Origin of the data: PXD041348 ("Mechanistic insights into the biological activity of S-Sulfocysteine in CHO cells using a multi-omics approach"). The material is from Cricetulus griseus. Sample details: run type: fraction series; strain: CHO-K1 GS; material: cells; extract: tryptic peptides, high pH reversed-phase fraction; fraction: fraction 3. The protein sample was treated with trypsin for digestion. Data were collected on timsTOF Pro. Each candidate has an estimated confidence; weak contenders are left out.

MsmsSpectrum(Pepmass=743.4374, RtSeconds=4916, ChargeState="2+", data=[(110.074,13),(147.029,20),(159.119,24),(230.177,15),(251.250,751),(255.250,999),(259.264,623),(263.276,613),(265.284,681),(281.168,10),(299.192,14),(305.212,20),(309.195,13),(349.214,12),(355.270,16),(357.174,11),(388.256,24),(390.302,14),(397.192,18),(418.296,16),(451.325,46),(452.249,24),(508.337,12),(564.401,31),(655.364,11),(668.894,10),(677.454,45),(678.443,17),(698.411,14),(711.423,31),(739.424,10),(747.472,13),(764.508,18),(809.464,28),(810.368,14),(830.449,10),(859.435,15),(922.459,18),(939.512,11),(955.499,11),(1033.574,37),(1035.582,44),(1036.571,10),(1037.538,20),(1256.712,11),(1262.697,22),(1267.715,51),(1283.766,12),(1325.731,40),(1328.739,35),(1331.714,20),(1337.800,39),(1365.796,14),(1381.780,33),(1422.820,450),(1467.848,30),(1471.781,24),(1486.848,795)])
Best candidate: [+304.2071]-LLSESGSGK[+304.2071]
Confidence: outside chance, 30%
Alternative assignments: [+304.2071]-LM[+15.9949]DQNLK[+304.2071] (outside chance, 10%); anything else (uncertain, 60%)
More than one peptide fits the precursor and some of the fragments.
Observed mass: 1484.860 Da
Identified fragments (best match): 305.212 is whole tag; 390.302 is a1; 418.296 is b1; 451.325 is y1; 508.337 is y2; 739.424 is y5; 747.472 is b4; 955.499 is y7; 1035.582 is b8